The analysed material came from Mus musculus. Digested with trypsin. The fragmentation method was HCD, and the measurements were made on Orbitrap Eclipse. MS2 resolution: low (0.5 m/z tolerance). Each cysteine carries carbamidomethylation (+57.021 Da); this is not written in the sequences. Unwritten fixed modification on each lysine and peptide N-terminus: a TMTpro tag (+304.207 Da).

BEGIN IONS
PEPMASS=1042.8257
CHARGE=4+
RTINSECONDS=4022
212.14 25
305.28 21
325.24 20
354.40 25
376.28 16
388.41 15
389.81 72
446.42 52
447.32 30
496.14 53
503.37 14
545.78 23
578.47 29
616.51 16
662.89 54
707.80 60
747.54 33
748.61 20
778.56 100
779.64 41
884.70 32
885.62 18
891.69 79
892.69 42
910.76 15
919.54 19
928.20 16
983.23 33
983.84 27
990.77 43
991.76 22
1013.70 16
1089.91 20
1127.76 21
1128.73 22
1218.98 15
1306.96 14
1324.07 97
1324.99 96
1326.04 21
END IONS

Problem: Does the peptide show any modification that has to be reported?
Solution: None to report.

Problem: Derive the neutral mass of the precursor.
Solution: The m/z less the proton mass (1.00728), all multiplied by 4, is 4167.274 Da.

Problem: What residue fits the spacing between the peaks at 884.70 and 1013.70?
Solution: The gap comes to 129.00. The residue that fits is glutamate (E), residue mass 129.04.

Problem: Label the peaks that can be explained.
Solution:
ion	m/z
b4++	354.40
b6++	446.42
b7++	496.14
y4	503.37
b8++	545.78
b3	578.47
y5	616.51
y6	747.54
y6 isotope	748.61
b5	778.56
b5 isotope	779.64
y7	884.70
y7 isotope	885.62
b6	891.69
b6 isotope	892.69
b13++	983.23
b7	990.77
b7 isotope	991.76
y8	1013.70
b8	1089.91
y9	1127.76
b9	1218.98

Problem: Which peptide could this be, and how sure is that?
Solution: AAMEALVVEVSKQPNIISQLDPVNEHMLNTIR
Reliability: confident, 99%